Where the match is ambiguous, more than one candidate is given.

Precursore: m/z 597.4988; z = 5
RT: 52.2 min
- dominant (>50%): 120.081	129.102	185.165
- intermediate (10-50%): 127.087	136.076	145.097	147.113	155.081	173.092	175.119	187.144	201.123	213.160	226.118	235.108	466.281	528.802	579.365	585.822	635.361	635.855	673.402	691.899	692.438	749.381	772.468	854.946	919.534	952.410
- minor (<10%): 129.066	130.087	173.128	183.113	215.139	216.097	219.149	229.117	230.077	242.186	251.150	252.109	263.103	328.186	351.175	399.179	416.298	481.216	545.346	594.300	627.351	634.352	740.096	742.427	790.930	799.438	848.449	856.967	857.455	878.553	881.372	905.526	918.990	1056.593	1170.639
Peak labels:
y(1): 175.119
y(3): 416.298
y(4): 545.346
y(5): 673.402
y(6): 772.468
y(7): 919.534
y(8): 1056.593
y(8)++: 528.802
y(9): 1170.639
y(9)++: 585.822
y(10)++: 635.361
y(11)++: 691.899
y(12)++: 742.427
y(13)++: 799.438
y(14)++: 856.967
b(2): 173.092
y(13)-NH3++: 790.930
y(14)-NH3++: 848.449
b(2)-H2O: 155.081
b(3)-H2O: 226.118
a(2): 145.097
internal-AG: 129.066
internal-LV-CO: 185.165
internal-TL-CO: 187.144
internal-LV: 213.160
internal-TL: 215.139
internal-NT: 216.097
internal-DN: 230.077
internal-DF-CO: 235.108
internal-IK: 242.186
internal-HL: 251.150
internal-NH: 252.109
internal-DF: 263.103
internal-VNH: 351.175
internal-NHF: 399.179
imm(F): 120.081
Interpretation: ATAGNTHLGGEDFDNTLVNHFVQEIKR
Confidence in the match: confident, 99%
Monoisotopic mass: 2982.4584 Da
Precursor error: -0.3 ppm
Bond coverage: 14 of 26
Measured neutral mass: 2982.458 Da

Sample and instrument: The protein sample was treated with trypsin for digestion. Data were collected with HCD fragmentation on Q Exactive.